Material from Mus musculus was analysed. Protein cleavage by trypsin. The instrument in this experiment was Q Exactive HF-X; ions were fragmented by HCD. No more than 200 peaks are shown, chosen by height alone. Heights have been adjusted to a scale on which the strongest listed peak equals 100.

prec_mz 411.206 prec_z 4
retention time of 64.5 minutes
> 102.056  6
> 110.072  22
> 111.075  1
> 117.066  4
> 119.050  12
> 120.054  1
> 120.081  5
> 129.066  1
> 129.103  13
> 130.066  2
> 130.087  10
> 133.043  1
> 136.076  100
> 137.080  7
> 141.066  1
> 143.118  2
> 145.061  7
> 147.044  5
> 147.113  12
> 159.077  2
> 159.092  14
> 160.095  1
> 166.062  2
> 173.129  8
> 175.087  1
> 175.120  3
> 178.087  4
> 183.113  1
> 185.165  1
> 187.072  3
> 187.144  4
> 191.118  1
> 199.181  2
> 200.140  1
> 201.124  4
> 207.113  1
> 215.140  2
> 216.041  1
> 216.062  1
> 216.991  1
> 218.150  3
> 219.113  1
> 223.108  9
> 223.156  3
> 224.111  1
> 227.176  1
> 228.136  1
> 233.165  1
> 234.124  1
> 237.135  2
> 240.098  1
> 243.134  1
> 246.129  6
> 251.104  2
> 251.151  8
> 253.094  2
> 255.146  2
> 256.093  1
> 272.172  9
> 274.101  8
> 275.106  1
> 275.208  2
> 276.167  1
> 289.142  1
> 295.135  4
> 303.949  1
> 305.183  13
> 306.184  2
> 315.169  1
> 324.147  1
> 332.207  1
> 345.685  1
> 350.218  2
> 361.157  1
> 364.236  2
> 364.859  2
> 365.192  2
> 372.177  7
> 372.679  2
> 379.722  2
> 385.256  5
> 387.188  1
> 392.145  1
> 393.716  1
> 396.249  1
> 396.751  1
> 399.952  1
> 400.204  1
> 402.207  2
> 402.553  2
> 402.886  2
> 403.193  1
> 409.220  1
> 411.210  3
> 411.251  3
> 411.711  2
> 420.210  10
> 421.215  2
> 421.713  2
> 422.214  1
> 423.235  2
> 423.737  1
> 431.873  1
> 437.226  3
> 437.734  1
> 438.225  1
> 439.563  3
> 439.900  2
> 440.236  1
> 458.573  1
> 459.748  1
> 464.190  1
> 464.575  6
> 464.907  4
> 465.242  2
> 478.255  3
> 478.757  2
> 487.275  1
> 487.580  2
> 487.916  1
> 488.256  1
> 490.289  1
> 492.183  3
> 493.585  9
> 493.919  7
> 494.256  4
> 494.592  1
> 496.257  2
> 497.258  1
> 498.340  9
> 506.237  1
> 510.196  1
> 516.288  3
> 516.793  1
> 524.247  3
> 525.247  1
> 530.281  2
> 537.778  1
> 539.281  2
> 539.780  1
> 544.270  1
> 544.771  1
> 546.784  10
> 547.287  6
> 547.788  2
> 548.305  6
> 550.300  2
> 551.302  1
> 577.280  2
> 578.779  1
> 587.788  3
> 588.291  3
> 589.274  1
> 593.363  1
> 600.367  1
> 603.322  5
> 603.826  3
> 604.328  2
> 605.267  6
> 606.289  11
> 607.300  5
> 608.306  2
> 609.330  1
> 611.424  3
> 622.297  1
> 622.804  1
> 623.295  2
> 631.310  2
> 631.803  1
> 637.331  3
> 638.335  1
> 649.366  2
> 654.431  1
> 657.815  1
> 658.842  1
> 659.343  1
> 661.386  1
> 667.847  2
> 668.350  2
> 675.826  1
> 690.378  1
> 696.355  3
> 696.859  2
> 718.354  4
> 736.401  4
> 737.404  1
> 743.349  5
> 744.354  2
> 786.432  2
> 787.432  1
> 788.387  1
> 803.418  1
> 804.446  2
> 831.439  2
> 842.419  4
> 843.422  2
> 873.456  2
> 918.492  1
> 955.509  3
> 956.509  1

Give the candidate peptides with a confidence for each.
YSGELHLVHWN(+0.98)SAK - 0.99

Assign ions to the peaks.
136.076 Y immonium, 110.072 H immonium, 159.092 W immonium, 305.183 y3, 129.103 y1-H2O, 147.113 y1, 606.289 y5, 420.210 y4, 130.087 y1-NH3, 546.784 y9++, 493.585 y13+++, 223.108 a2, 251.151 int(LH), 145.061 int(SG), 137.080 Y immonium iso1, 493.919 y13+++ iso1, 372.177 y6++, 102.056 E immonium, 464.575 y12+++, 547.287 y9++ iso1, 603.322 y10++, 743.349 y6, 464.907 y12+++ iso1, 117.066 int(SG-CO), 494.256 y13+++ iso2, 842.419 y7, 201.124 y2-NH3, 295.135 y5-NH3++, 696.355 y12++, 218.150 y2, 955.509 y8, 223.156 int(LH-CO), 478.255 y8++, 187.072 int(GE), 603.826 y10++ iso1, 411.210 prec++++, 159.077 int(SA), 402.553 y10+++, 372.679 y6++ iso1, 465.242 y12+++ iso2, 667.847 y11++, 421.713 y7++, 251.104 b2, 364.859 y9+++, 604.328 y10++ iso2, 350.218 int(HLV), 364.236 int(LHL), 696.859 y12++ iso1, 744.354 y6 iso1, 402.886 y10+++ iso1, 306.184 y3 iso1, 421.215 y4 iso1, 215.140 int(EL-CO), 843.422 y7 iso1, 365.192 y9+++ iso1, 478.757 y8++ iso1, 547.788 y9++ iso2, 668.350 y11++ iso1, 237.135 int(VH), 141.066 int(SA-H2O), 658.842 y11-H2O++, 160.095 W immonium iso1, 659.343 y11-H2O++ iso1, 200.140 y2-H2O, 537.778 y9-H2O++, 324.147 int(HW), 956.509 y8 iso1, 243.134 int(EL), 111.075 H immonium iso1, 422.214 y7++ iso1, 487.275 int(HLVH), 494.592 y13+++ iso3, 224.111 a2 iso1, 387.188 int(SGEL)

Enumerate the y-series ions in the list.
y1, y2, y3, y4, y5, y6, y7, y8, y9, y10, y11, y12 and y13.

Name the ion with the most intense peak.
For m/z 136.076, the assignment is Y immonium: the immonium ion of tyrosine.

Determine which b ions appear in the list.
b2.